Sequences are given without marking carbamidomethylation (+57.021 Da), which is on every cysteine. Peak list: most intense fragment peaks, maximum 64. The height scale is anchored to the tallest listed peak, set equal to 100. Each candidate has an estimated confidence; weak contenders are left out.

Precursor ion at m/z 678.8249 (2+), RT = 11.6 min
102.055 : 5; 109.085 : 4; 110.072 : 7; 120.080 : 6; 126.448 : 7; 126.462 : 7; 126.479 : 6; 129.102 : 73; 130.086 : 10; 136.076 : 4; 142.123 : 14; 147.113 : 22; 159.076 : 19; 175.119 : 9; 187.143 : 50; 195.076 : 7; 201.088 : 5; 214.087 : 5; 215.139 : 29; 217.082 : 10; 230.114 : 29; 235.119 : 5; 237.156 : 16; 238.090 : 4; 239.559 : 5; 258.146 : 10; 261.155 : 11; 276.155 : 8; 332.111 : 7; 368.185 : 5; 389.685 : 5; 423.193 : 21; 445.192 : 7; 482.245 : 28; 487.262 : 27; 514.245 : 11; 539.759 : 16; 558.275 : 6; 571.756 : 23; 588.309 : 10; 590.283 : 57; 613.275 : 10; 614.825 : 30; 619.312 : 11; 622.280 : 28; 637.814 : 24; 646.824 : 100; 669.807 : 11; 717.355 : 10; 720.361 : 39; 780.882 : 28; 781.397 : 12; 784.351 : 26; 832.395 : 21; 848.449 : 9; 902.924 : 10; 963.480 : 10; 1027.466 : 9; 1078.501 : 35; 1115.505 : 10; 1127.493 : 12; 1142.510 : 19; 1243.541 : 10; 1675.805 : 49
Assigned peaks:
y1 147.113
y2 276.155
y3 423.193
y6 784.351
y8 1027.466
y8(2+) 514.245
y9 1142.510
y9(2+) 571.756
y10 1243.541
y10(2+) 622.280
b2 215.139
b4 445.192
y1-18 129.102
y1-17 130.086
y2-18 258.146
y5-64 619.312
y6-64 720.361
y7-64 848.449
y8-64 963.480
y8-64(2+) 482.245
y9-64 1078.501
y9-64(2+) 539.759
y10-64(2+) 590.283
y10-18(2+) 613.275
a2 187.143
precursor-64(2+) 646.824
precursor-18(2+) 669.807
int. TDD 332.111
imm. E 102.055
Rank 1: ITDDKTM(+15.99)IM(+15.99)EK (confidence 99%)
Formula: C55H97N13O22S2
Matched intensity: 61%
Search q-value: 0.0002
Source protein: Linoleate diol synthase (SMACR_09193, A0A8S9A3N1)
Protein positions: 123-133
Species: Sordaria macrospora
Precursor neutral mass: 1355.635 Da
Order not fixed by the main ion series: T6-I8

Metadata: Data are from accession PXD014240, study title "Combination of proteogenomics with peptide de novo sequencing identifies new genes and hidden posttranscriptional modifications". Organism: Sordaria macrospora. The peptides come from proteins digested with trypsin.